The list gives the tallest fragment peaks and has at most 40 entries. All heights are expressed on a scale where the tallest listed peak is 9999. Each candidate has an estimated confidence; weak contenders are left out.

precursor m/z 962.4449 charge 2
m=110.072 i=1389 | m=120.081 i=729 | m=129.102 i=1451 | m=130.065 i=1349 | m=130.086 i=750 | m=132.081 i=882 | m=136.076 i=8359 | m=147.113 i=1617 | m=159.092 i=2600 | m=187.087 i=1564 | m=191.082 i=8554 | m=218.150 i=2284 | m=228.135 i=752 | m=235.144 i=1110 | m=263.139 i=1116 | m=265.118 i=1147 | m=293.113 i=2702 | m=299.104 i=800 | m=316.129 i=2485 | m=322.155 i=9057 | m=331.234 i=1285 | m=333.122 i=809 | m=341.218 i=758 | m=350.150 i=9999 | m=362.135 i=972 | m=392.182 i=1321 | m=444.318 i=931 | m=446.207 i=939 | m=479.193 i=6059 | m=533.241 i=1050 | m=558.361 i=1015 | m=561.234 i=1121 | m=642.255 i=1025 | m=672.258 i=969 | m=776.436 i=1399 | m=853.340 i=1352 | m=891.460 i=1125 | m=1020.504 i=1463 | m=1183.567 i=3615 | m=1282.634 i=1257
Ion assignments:
y_1	147.113
y_2	218.150
y_3	331.234
y_4	444.318
y_5	558.361
y_7	776.436
y_8	891.460
y_9	1020.504
y_10	1183.567
y_11	1282.634
b_2	350.150
b_3	479.193
b_4	642.255
y_1-18	129.102
y_1-17	130.086
a_2	322.155
NL internal	228.135
YV-28 internal	235.144
YV internal	263.139
EY-28 internal	265.118
EY internal	293.113
WE internal	316.129
SMN internal	333.122
NLI internal	341.218
EYV internal	392.182
SMNL internal	446.207
imm(Y)	136.076
imm(W)	159.092
Candidate: YWEYVYEDSMNLIAK
How sure: secure, 99%
Also possible: none found
Modifications: none; Formula: C90H126N18O27S; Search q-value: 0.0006; Species: Spodoptera frugiperda

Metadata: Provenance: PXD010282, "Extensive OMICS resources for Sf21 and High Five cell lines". The study's record names Spodoptera frugiperda and Trichoplusia ni. Conditions of this sample: strain: Sf21; material: cells; extract: tryptic peptides, high pH reversed-phase prefractionated; method: MaxQuant Andromeda peak list, HCD FTMS. The proteins had been digested by trypsin. These are deconvoluted peaks, so an ion of higher charge, the precursor included, can appear at its 1+ m/z.